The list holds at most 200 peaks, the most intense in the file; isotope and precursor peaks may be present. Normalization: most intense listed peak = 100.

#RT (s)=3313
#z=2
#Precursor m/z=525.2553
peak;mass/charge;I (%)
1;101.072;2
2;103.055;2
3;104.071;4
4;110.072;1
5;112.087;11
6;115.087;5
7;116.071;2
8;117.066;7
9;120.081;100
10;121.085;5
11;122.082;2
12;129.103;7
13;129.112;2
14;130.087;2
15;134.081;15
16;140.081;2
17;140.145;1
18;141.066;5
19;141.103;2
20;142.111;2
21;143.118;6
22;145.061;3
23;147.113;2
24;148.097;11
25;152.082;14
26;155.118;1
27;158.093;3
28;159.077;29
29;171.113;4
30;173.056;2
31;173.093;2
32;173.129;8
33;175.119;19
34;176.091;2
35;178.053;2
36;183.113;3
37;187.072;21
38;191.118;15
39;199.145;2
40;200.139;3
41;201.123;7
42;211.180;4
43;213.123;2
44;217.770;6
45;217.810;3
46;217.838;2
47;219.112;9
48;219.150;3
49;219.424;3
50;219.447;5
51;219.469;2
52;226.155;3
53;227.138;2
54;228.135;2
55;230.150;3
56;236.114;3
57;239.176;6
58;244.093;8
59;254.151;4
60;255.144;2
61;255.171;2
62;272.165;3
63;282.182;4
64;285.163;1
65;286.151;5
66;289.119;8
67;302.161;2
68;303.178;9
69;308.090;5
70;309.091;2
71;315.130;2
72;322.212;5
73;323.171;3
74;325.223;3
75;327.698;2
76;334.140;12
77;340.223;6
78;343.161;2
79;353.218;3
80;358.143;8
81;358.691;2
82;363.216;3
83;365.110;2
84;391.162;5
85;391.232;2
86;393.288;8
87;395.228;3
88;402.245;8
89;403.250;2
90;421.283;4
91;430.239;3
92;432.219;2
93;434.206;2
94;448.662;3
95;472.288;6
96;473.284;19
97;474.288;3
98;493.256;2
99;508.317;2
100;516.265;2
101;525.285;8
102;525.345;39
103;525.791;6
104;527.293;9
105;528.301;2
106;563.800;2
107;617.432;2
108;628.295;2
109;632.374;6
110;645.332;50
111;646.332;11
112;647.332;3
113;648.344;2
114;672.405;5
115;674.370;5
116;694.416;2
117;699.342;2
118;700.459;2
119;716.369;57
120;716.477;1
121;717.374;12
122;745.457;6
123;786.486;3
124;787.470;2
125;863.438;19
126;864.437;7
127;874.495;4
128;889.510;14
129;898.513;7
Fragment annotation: y1 at 175.12, y2 at 303.18, y3 at 402.25, y4 at 473.28, y5 at 645.33, y5(2+) at 323.17, y6 at 716.37, y6(2+) at 358.69, y7 at 863.44, y7(2+) at 432.22, b2 at 187.07, b3 at 334.14, y1-NH3 at 158.09, y2-NH3 at 286.15, y6-NH3 at 699.34, a2 at 159.08, internal AV-CO at 143.12, internal AV at 171.11, internal AF-CO at 191.12, internal VQ-CO at 200.14, internal AF at 219.11, internal VQ at 228.14, internal AD[Carbamidomethyl] at 244.09, internal AD[Carbamidomethyl]A at 315.13, internal D[Carbamidomethyl]AV at 343.16, internal FAD[Carbamidomethyl] at 391.16, Q immonium at 101.07, R-NH3 immonium at 112.09, F immonium at 120.08, R immonium at 129.11, F immonium isotope at 121.09, y3 isotope at 403.25, y4 isotope at 474.29, y5 isotope at 646.33, y5 2nd isotope at 647.33, y6 isotope at 717.37, y7 isotope at 864.44
Plausible peptides:
* DAFAD[Carbamidomethyl]AVQR (high)
Modifications: carbamidomethylation on D5 | Elemental formula: C44H68N14O16 | Precursor error: +2.2 ppm | Backbone bonds with an ion: 7 of 8 | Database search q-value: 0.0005 | Residues whose order the peaks leave open: D1-A2

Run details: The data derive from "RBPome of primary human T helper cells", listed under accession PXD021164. The sample analysed here came from Homo sapiens. The sample: material: CD4+ T helper cells (TH0 culture); treatment: UV crosslinking; extract: oligo-dT RNA interactome capture eluate, RNase treated. Protease for the digest: trypsin. Instrument and fragmentation method: Q Exactive HF, HCD.